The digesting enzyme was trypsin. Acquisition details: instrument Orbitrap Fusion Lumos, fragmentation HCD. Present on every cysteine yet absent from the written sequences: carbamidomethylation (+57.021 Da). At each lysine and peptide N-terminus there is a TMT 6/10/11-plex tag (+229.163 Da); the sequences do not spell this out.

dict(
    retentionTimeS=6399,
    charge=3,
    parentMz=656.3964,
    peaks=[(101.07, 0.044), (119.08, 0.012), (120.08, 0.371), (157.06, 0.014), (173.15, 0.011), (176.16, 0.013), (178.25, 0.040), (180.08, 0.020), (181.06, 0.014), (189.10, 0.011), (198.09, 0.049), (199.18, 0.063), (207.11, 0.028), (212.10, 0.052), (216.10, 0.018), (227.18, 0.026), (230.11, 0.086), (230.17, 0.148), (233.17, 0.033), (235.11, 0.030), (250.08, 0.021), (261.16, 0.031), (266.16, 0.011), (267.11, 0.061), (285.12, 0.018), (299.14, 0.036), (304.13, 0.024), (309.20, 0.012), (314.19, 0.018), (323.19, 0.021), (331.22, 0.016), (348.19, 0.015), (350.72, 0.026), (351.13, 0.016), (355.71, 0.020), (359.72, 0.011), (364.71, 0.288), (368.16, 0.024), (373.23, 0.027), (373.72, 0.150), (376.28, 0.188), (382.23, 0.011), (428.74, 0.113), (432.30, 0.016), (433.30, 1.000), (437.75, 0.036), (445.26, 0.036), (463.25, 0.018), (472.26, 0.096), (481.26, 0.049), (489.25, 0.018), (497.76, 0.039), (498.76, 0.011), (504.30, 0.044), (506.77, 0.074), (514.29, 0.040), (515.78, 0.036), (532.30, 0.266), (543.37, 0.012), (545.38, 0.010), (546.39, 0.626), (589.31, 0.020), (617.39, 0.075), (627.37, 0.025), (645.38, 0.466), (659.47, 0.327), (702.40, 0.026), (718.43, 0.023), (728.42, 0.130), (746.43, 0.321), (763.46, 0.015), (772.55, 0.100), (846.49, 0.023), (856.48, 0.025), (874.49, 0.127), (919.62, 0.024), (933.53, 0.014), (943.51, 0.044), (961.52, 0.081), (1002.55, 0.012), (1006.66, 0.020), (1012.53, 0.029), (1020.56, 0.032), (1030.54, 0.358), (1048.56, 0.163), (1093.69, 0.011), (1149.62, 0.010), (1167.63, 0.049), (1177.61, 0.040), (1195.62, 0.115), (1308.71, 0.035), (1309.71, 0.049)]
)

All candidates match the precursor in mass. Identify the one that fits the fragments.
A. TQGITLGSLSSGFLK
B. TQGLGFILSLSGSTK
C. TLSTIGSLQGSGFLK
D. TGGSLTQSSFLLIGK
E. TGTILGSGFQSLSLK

D (TGGSLTQSSFLLIGK).

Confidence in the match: firm, 99%
What each peak is:
101.07,imm(Q)
120.08,imm(F)
198.09,int(QS-18)
199.18,int(LL-28)
207.11,int(SF-28)
212.10,int(TQ-18)
216.10,int(QS)
227.18,int(LL)
230.11,int(TQ)
230.17,tag ion
233.17,int(FL-28)
235.11,int(SF)
261.16,int(FL)
331.22,b1
348.19,int(SFL)
376.28,y1
433.30,y2
445.26,b3
504.30,a4
514.29,b4-18
532.30,b4
546.39,y3
617.39,a5
627.37,b5-18
645.38,b5
659.47,y4
718.43,a6
728.42,b6-18
746.43,b6
772.55,y5
846.49,a7
856.48,b7-18
874.49,b7
919.62,y6
933.53,a8
943.51,b8-18
961.52,b8
1006.66,y7
1020.56,a9
1030.54,b9-18
1048.56,b9
1093.69,y8
1167.63,a10
1177.61,b10-18
1195.62,b10
1308.71,b11
1309.71,b11 isotope